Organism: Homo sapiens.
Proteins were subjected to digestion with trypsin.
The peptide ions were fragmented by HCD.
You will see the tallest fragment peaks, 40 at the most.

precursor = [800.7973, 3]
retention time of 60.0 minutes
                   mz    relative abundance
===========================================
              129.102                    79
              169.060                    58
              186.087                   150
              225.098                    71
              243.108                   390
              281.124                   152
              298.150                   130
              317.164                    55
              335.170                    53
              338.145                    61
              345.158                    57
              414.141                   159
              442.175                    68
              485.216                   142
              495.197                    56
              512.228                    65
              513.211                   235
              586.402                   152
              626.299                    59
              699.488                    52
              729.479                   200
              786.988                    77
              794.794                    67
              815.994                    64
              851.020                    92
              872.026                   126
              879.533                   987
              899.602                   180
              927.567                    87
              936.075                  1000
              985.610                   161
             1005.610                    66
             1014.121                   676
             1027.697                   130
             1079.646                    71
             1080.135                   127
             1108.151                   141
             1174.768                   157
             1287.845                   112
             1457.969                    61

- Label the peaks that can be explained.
  129.102 -> y1-18 | 169.060 -> b2-17 | 186.087 -> b2 | 225.098 -> b3-18 | 243.108 -> b3 | 345.158 -> internal GMGV | 414.141 -> b5-17 | 512.228 -> b6-18 | 513.211 -> b6-17 | 586.402 -> y5 | 626.299 -> b7-17 | 699.488 -> y6 | 729.479 -> y13^2 | 786.988 -> y14^2 | 794.794 -> parent-18^3 | 851.020 -> y15^2 | 879.533 -> y16^2 | 899.602 -> y8 | 927.567 -> y17-17^2 | 936.075 -> y17^2 | 985.610 -> y18^2 | 1005.610 -> y19-17^2 | 1014.121 -> y19^2 | 1027.697 -> y9 | 1079.646 -> y20^2 | 1108.151 -> y21^2 | 1174.768 -> y10 | 1287.845 -> y11

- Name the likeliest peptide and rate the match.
  ANGMGVIGQDGLLFKVTLGLIRK
Confidence in the match: 0.99
Other contenders: none close

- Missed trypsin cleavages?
  2 missed, following K15 and R22.